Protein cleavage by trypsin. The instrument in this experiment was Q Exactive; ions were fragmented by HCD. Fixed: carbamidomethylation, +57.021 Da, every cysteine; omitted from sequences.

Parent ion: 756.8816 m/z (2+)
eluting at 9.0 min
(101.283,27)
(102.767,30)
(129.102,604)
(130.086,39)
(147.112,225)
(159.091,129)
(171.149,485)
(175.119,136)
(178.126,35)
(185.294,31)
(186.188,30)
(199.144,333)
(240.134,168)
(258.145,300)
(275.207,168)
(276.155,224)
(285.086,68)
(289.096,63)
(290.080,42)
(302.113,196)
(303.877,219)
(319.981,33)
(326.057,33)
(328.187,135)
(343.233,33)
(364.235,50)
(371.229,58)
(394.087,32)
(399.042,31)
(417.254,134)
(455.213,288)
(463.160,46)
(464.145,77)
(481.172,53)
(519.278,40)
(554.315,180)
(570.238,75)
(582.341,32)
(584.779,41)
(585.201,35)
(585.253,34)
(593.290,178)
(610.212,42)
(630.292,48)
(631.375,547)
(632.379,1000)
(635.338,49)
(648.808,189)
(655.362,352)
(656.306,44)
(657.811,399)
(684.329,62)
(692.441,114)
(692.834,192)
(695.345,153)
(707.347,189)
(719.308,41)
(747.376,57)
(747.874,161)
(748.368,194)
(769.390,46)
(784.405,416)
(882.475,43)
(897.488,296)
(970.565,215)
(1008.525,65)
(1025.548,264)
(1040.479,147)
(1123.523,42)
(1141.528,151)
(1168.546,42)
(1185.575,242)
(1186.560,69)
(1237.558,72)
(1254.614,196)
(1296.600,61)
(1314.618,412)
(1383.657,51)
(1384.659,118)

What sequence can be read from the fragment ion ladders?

The precursor at m/z 756.8816 with charge 2+ has a neutral mass of 1511.749 Da.

In the y series, reading runs from the C-terminus and begins at water plus a proton (19.018):
y1 147.112: +128.094 = K
y3 417.254: +270.142 = perhaps N + R (order unknown)
y4 554.315: +137.061 = H
y5 655.362: +101.047 = T
y6 784.405: +129.043 = E
y7 897.488: +113.083 = L/I
y8 1025.548: +128.060 = Q
y9 1185.575: +160.027 = C(+57.02)
y10 1314.618: +129.043 = E
The whole peptide (MH+) lies 198.14 above the last y ion, matching tentatively V + V

Reading from the N-terminal end, the b series starts at a proton (1.007):
b2 199.144: +198.137 = tentatively V + V
b3 328.187: +129.043 = E

So far the sequence reads <gap 198.137>ECQLETH<gap 270.142>K, with masses in place of the unread parts. Leu and Ile weigh the same, so both are written L.

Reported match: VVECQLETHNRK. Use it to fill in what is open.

- VV: calculated 198.137, observed 198.137
- NR: calculated 270.144, observed 270.142
The peptide's calculated mass is 1511.751 Da.

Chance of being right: 99%
Assignments: 129.102 (y1-H2O+) | 171.149 (a2+) | 784.405 (y6+) | 1314.618 (y10+) | 657.811 (y10++) | 655.362 (y5+) | 199.144 (b2+) | 897.488 (y7+) | 1025.548 (y8+) | 1185.575 (y9+) | 147.112 (y1+) | 748.368 (parent-NH3++) | 648.808 (y10-H2O++) | 707.347 (y11++) | 554.315 (y4+) | 593.290 (y9++) | 747.874 (parent-H2O++) | 328.187 (b3+) | 417.254 (y3+) | 1008.525 (y8-NH3+) | 289.096 (int CQ) | 1296.600 (y10-H2O+) | 1168.546 (y9-NH3+) | 290.080 (int EC) | 584.779 (y9-NH3++) | 130.086 (y1-NH3+)